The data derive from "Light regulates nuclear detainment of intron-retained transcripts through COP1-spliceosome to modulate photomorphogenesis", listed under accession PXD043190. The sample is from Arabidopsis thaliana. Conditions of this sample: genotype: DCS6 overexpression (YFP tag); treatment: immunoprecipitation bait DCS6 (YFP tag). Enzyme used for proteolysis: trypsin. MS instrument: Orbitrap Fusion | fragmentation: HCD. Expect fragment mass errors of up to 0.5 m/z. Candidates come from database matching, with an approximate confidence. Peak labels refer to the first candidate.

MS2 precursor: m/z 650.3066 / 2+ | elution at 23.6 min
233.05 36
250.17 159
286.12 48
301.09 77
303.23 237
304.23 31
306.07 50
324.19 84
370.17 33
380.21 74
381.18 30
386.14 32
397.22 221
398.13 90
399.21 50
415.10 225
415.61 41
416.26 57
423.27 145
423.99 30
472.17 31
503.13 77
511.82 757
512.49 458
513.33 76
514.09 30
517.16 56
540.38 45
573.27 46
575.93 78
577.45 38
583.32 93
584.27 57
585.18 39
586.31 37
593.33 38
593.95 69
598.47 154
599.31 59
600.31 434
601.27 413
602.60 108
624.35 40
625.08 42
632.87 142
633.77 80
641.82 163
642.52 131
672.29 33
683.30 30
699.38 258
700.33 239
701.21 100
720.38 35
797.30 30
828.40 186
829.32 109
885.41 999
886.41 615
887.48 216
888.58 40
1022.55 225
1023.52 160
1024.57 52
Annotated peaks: 250.17 -> a2+, 286.12 -> y2-NH3+, 303.23 -> y2+, 397.22 -> b3-H2O+, 415.10 -> b3+, 472.17 -> b4+, 511.82 -> y9++, 573.27 -> a5+, 583.32 -> y5-NH3+ or b5-H2O+, 593.33 -> y10++, 600.31 -> y5+, 672.29 -> a6+, 683.30 -> b6-NH3+, 699.38 -> y6+, 700.33 -> b6+, 701.21 -> b6+ M+1, 797.30 -> b7+, 828.40 -> y7+, 829.32 -> y7+ M+1, 885.41 -> y8+, 886.41 -> y8+ M+1, 1022.55 -> y9+, 1023.52 -> y9+ M+1
Interpretation: NYHGEVPAEQR
Estimated confidence: 99%
Precursor error: -1.3 ppm; Matched intensity: 59%; Bond coverage: 8 of 10; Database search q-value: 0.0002; Cleavage: one end was not made by the enzyme; Order not shown by the fragments: A8-E9, Q10-R11